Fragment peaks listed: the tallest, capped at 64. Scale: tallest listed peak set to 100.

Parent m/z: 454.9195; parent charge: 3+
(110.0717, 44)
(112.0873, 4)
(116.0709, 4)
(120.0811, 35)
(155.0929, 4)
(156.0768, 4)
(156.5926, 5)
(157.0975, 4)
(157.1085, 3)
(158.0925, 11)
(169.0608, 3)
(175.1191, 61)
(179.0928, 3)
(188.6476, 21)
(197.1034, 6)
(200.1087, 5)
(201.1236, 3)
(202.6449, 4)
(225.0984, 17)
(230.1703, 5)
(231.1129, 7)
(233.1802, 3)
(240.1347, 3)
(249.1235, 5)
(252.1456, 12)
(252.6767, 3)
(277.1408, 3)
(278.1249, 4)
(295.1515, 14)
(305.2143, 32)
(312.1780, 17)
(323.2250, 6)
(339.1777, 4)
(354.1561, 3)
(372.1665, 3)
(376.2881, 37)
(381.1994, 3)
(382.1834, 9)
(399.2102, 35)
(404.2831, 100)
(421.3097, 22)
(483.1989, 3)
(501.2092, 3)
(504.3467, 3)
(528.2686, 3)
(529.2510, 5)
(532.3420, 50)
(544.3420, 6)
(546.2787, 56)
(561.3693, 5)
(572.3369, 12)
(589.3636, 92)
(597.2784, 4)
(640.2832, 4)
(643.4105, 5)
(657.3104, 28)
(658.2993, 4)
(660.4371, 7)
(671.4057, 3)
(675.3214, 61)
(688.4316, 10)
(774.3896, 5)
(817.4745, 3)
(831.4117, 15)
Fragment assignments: y1 175.1191 | y2 312.1780 | y2(2+) 156.5926 | y3 399.2102 | y3(2+) 200.1087 | y4 546.2787 | y5 675.3214 | y6 774.3896 | y7 831.4117 | b1 404.2831 | b2 532.3420 | b3 589.3636 | b4 688.4316 | b5 817.4745 | y1-H2O 157.1085 | y1-NH3 158.0925 | y2-NH3 295.1515 | y3-H2O 381.1994 | y3-NH3 382.1834 | y4-H2O 528.2686 | y4-NH3 529.2510 | y5-H2O 657.3104 | y5-NH3 658.2993 | b3-NH3 572.3369 | b4-NH3 671.4057 | a1 376.2881 | a2 504.3467 | a3 561.3693 | a4 660.4371 | int GV 157.0975 | int SH-CO 197.1034 | int SH 225.0984 | int FSH-H2O 354.1561 | int FSH 372.1665 | int EFSH 501.2092 | immonium H 110.0717 | immonium R-NH3 112.0873 | immonium F 120.0811 | intact tag 305.2143
Top hit: [TMTpro]-VQGVEFSHR
Match confidence: 0.99
Runners-up: n/a
Mods: a TMTpro tag on the N-terminus
Chemical formula: C54[13C]7H96N16[15N]2O17
Calculated monoisotopic mass: 1361.7376 Da
Precursor mass error: -0.7 ppm
Bonds covered: 8 of 8
From protein: Apolipoprotein B-100 (APOB, P04114)
Residues whose order the peaks leave open: none

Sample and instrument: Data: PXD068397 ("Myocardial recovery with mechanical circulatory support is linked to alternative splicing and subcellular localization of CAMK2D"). This sample is of Homo sapiens origin. The study seeks molecular signatures of myocardial recovery (reverse remodeling) after left ventricular assist device support in heart failure. Paired pre- and post-LVAD myocardial samples from responders and non-responders, plus non-failing control hearts, were profiled by RNA-seq and TMT proteomics and phosphoproteomics, with follow-up in rodent cardiomyocytes and engineered heart tissues. The protease here was trypsin. The mass spectrometer was Q Exactive HF-X. These are deconvoluted peaks, so an ion of higher charge, the precursor included, can appear at its 1+ m/z.